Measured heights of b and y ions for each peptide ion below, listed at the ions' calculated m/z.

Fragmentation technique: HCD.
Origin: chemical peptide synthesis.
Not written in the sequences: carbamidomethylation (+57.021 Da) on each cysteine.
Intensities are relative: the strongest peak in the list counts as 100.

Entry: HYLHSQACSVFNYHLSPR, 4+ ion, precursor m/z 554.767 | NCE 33
175.119	17	y1
272.172	37	y2
276.140	33	b4++
301.130	35	b2
305.177	38	y5++
319.656	16	b5++
359.204	64	y3
383.685	29	b6++
386.709	10	y6++
414.214	28	b3
419.204	24	b7++
443.730	9	y7++
472.288	100	y4
499.219	12	b8++
517.264	25	y8++
542.735	22	b9++
551.273	19	b4
566.799	10	y9++
592.269	17	b10++
601.618	4	y15+++
609.347	73	y5
638.305	9	b5
639.313	7	y16+++
665.803	10	b11++
681.316	2	b17+++
690.330	14	y11++
722.825	17	b12++
725.848	12	y12++
766.363	6	b6
772.410	27	y6
804.357	7	b13++
833.394	5	y14++
837.400	8	b7
886.453	33	y7
1033.521	37	y8
1132.590	9	y9
1183.531	3	b10
1219.622	11	y10

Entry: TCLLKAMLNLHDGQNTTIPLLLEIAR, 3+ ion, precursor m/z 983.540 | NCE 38
175.119	19	y1
246.156	5	y2
262.086	80	b2
359.240	13	y3
375.170	59	b3
488.283	9	y4
601.367	11	y5
687.386	9	b6
714.451	9	y6
734.376	4	b13++
818.426	4	b7
827.535	7	y7
855.427	3	b15++
895.992	4	y16++
924.588	100	y8
931.510	3	b8
1037.672	15	y9
1138.719	15	y10
1158.637	6	b10
1231.169	3	b22++
1231.183	3	y22++
1239.767	8	y11
1353.810	12	y12
1410.723	3	b12
1538.890	20	y14
1653.917	15	y15
1790.976	6	y16

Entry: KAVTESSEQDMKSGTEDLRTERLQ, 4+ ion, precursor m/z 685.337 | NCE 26
147.076	4	y1
200.139	3	b2
299.208	4	b3
400.255	2	b4
458.272	100	y7++
515.786	2	y8++
555.286	13	y14+++
593.628	1	y15+++
616.330	1	b6
636.314	6	y16+++
659.341	4	y11++
679.329	2	y17+++
702.857	30	y12++
703.362	17	b7
708.339	3	y18+++
711.332	3	b13++
737.350	10	y19+++
766.905	10	y13++
775.029	2	b21+++
780.364	10	y20+++
814.047	30	y21+++
832.405	7	b8
832.425	7	y14++
847.070	23	y22+++
870.749	32	y23+++
889.939	7	y15++
912.402	37	b17++
953.968	3	y16++
1018.489	2	y17++
1062.005	2	y18++
1075.490	7	b10
1105.521	3	y19++
1206.531	2	b11

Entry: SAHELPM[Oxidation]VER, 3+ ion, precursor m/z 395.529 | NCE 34
159.076	9	b2
175.119	69	y1
269.635	1	b5++
296.135	47	b3
304.162	68	y2
318.161	24	b6++
324.163	22	y5++
380.705	1	y6++
403.230	100	y3
425.178	88	b4
538.262	77	b5
550.265	26	y4
635.315	5	b6
647.318	5	y5
782.350	1	b7

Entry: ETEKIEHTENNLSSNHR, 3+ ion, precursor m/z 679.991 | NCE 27
175.119	14	y1
231.098	7	b2
312.178	3	y2
360.140	3	b3
414.210	2	y7++
426.221	3	y3
434.214	8	b7++
471.231	12	y8++
484.738	8	b8++
488.235	2	b4
513.253	22	y4
535.752	8	y9++
549.259	17	b9++
586.276	30	y10++
600.285	100	y5
606.281	13	b10++
654.806	28	y11++
663.302	42	b11++
713.369	31	y6
719.327	17	y12++
719.844	39	b12++
730.362	7	b6
763.360	9	b13++
775.869	31	y13++
827.412	17	y7
839.916	21	y14++
863.898	2	b15++
867.421	12	b7
904.438	18	y15++
932.427	7	b16++
941.455	23	y8
1070.497	12	y9

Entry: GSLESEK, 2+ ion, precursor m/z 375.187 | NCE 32
145.061	26	b2
147.113	56	y1
258.145	27	b3
276.155	18	y2
303.161	6	y5++
363.187	86	y3
474.219	70	b5
492.230	100	y4
605.314	59	y5